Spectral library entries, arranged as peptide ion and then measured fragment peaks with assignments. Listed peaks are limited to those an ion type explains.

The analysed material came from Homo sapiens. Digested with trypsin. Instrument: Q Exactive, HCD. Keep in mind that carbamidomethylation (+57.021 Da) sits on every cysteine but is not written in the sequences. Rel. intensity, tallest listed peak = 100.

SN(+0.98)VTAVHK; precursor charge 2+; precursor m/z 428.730
110.071 45 immonium H
129.102 58 y1-H2O
130.086 14 y1-NH3
145.097 2 int. TA-CO
147.113 17 y1
155.081 4 int. TA-H2O
173.092 5 int. TA
173.128 6 int. VT-CO
183.112 5 int. VT-H2O
185.055 6 b2-H2O
187.108 33 int. N(+0.98)V-CO
201.123 7 int. VT
203.066 45 b2
215.103 7 int. N(+0.98)V
237.134 9 int. VH
254.149 4 int. VTA-H2O
266.161 23 y2-H2O
272.159 2 int. VTA
274.139 48 a3
278.165 2 y5^2
284.171 49 y2
298.138 2 int. N(+0.98)VT-H2O
302.134 7 b3
308.171 4 int. AVH
316.150 12 int. N(+0.98)VT
327.699 6 y6^2
376.208 2 y7-H2O^2
383.240 13 y3
385.171 2 b4-H2O
385.214 8 y7^2
409.219 23 int. TAVH
454.276 21 y4
456.209 2 b5-H2O
537.314 12 y5-H2O
555.324 100 y5
636.381 3 y6-H2O
654.392 18 y6
769.420 14 y7
Confidence: 0.99

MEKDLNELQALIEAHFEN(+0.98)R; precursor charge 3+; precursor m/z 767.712
101.071 15 immonium Q
102.055 9 immonium E
104.053 18 immonium M
110.071 13 immonium H
120.081 10 immonium F
175.119 31 y1
200.103 4 int. QA
233.095 21 a2
242.149 8 int. LQ
243.134 5 int. EL
244.093 13 int. NE
261.090 13 b2
290.146 21 y2
313.186 8 int. LQA
352.161 18 y5^2
357.176 11 int. LNE
387.680 10 y6^2
419.188 10 y3
430.694 7 b7^2
443.197 6 y7-H2O^2
452.201 7 y7^2
472.203 8 int. DLNE
486.200 5 b4-H2O
487.237 6 b8^2
504.211 21 b4
508.742 14 y8^2
542.752 6 b9-NH3^2
551.265 11 b9^2
565.287 6 y9^2
565.786 6 y9^2 isotope
566.255 34 y4
578.270 4 b10-NH3^2
586.783 14 b10^2
600.803 8 y10^2
617.295 11 b5
656.321 9 y11-NH3^2
664.832 6 y11^2
681.015 17 y17^3
703.314 50 y5
721.375 10 y12^2
724.029 4 y18^3
731.336 5 b6
774.351 63 y6
785.895 5 y13^2
842.367 4 b7-H2O
842.918 7 y14^2
843.354 5 b7-NH3
860.380 20 b7
885.382 8 y7-H2O
899.459 7 y15^2
903.393 100 y7
955.451 6 b8-H2O
956.971 14 y16^2
973.462 14 b8
1016.477 88 y8
1021.018 11 y17^2
1085.535 5 y18^2
1101.523 5 b9
1129.561 45 y9
1154.546 6 b10-H2O
1155.535 5 b10-NH3
1172.559 18 b10
1200.598 54 y10
1285.647 10 b11
1311.636 8 y11-NH3
1328.657 25 y11
1441.746 7 y12
Confidence: 0.99